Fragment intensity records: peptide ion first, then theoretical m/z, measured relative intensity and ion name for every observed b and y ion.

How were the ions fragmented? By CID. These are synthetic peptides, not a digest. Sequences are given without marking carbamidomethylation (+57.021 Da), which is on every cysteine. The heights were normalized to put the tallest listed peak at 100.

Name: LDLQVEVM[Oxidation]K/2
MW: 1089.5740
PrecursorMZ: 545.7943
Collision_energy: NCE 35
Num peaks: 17
229.118 21 b2
294.148 15 y2
342.202 21 b3
375.197 3 y6++
393.217 24 y3
431.739 95 y7++
470.261 29 b4
489.252 7 y8++
522.259 86 y4
569.329 33 b5
621.328 100 y5
698.372 14 b6
749.386 56 y6
797.440 9 b7
862.470 48 y7
944.476 12 b8
977.497 10 y8

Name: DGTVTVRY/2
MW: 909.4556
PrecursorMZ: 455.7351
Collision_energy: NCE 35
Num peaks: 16
173.056 2 b2
182.081 17 y1
274.103 28 b3
319.187 1 y5++
338.182 15 y2
365.198 6 b7++
369.711 7 y6++
373.172 25 b4
398.222 2 y7++
437.251 42 y3
474.219 8 b5
538.298 100 y4
573.288 4 b6
637.367 49 y5
729.389 26 b7
738.414 4 y6

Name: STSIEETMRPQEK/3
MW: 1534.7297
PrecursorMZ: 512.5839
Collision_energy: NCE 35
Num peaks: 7
189.087 4 b2
389.203 3 b4
445.232 3 y7++
501.267 100 y4
574.274 43 y9++
630.816 14 y10++
674.332 87 y11++

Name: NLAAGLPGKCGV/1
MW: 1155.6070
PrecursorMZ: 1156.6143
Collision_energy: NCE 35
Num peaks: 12
463.233 4 y4
520.255 1 y5
540.314 6 b6
617.308 100 y6
730.392 6 y7
787.413 7 y8
822.483 2 b9
858.450 14 y9
929.487 10 y10
982.514 10 b10
1039.535 3 b11
1042.571 2 y11

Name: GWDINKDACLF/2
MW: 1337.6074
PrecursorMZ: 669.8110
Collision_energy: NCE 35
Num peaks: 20
244.108 8 b2
279.170 16 y2
359.135 17 b3
439.201 12 y3
472.219 13 b4
510.238 3 y4
530.729 16 b9++
586.262 8 b5
587.271 100 b10++
625.265 4 y5
641.300 3 y10++
714.357 9 b6
753.360 10 y6
829.384 5 b7
867.403 29 y7
900.421 21 b8
980.487 10 y8
1060.452 39 b9
1095.514 13 y9
1173.536 11 b10

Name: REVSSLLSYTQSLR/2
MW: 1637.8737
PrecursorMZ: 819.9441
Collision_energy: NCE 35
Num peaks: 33
286.151 14 b2
288.203 3 y2
375.235 11 y3
385.219 11 b3
393.229 3 b7++
427.722 8 y7++
436.745 6 b8++
472.251 11 b4
503.294 14 y4
540.806 8 y9++
559.283 14 b5
568.801 8 b10++
604.341 22 y5
627.838 11 y11++
672.367 39 b6
676.346 8 b12++
732.888 6 b13++
741.894 6 y13++
767.405 31 y6
785.452 100 b7
854.437 86 y7
872.484 44 b8
967.521 47 y8
1035.547 69 b9
1080.605 31 y9
1136.595 44 b10
1167.637 33 y10
1254.669 47 y11
1264.653 42 b11
1351.685 28 b12
1353.737 72 y12
1464.769 78 b13
1482.780 81 y13

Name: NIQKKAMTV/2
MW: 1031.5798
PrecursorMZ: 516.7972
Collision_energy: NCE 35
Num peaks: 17
219.134 35 y2
228.134 32 b2
242.648 3 b4++
339.204 8 y6++
350.174 8 y3
356.193 22 b3
403.234 46 y7++
407.734 11 b7++
458.258 35 b8++
459.776 46 y8++
484.288 5 b4
549.307 38 y5
612.383 11 b5
677.401 70 y6
683.420 16 b6
805.460 100 y7
814.460 43 b7

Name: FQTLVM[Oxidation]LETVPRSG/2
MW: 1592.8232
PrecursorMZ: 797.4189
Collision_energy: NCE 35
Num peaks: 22
276.134 3 b2
319.172 1 y3
377.182 1 b3
416.225 100 y4
490.266 1 b4
515.294 14 y5
589.334 3 b5
616.341 16 y6
659.855 2 y12++
716.387 6 b12++
736.370 3 b6
745.384 10 y7
759.903 5 b13++
849.454 4 b7
858.468 8 y8
978.496 9 b8
1005.503 16 y9
1079.544 8 b9
1104.572 11 y10
1178.613 38 b10
1217.656 5 y11
1318.703 10 y12

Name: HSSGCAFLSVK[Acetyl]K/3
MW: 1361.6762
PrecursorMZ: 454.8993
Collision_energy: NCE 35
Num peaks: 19
147.113 2 y1
265.095 1 b5++
300.613 6 b6++
308.705 8 y5++
317.218 2 y2
369.152 1 b4
374.148 20 b7++
382.239 8 y6++
416.287 9 y3
417.758 3 y7++
430.690 100 b8++
474.206 10 b9++
503.319 33 y4
529.182 3 b5
600.219 20 b6
608.793 9 b11++
616.403 20 y5
747.288 11 b7
763.471 4 y6

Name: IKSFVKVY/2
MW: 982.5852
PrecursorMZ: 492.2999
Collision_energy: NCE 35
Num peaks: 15
182.081 13 y1
242.186 24 b2
281.150 8 y2
329.218 5 b3
401.763 23 b7++
409.245 8 y3
435.758 31 y7++
476.287 1 b4
508.313 4 y4
575.355 6 b5
655.381 11 y5
703.450 10 b6
742.413 100 y6
802.519 17 b7
870.508 2 y7

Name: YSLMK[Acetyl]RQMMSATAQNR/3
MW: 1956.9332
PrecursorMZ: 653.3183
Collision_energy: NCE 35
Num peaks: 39
244.632 2 y4++
251.103 5 b2
289.162 5 y2
295.156 3 y5++
330.675 4 y6++
333.170 2 b5++
364.187 5 b3
374.191 3 y7++
411.221 3 b6++
417.220 24 y3
439.711 20 y8++
475.250 21 b7++
488.258 45 y4
495.227 5 b4
505.231 5 y9++
540.770 43 b8++
569.261 3 y10++
589.305 91 y5
606.290 63 b9++
647.311 29 y11++
660.342 32 y6
665.333 6 b5
685.325 33 b11++
732.364 30 y12++
735.849 23 b12++
747.374 100 y7
771.367 19 b13++
797.884 42 y13++
821.434 9 b6
835.397 10 b14++
854.426 42 y14++
878.415 41 y8
892.418 6 b15++
897.942 13 y15++
949.492 5 b7
1009.455 4 y9
1080.533 13 b8
1211.573 4 b9
1298.605 1 b10

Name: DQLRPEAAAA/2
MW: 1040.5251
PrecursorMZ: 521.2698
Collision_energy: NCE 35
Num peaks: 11
161.092 2 y2
244.093 1 b2
441.227 7 b8++
463.756 1 y9++
476.746 100 b9++
513.278 12 b4
529.262 2 y6
685.363 3 y7
798.447 2 y8
810.410 2 b7
881.448 11 b8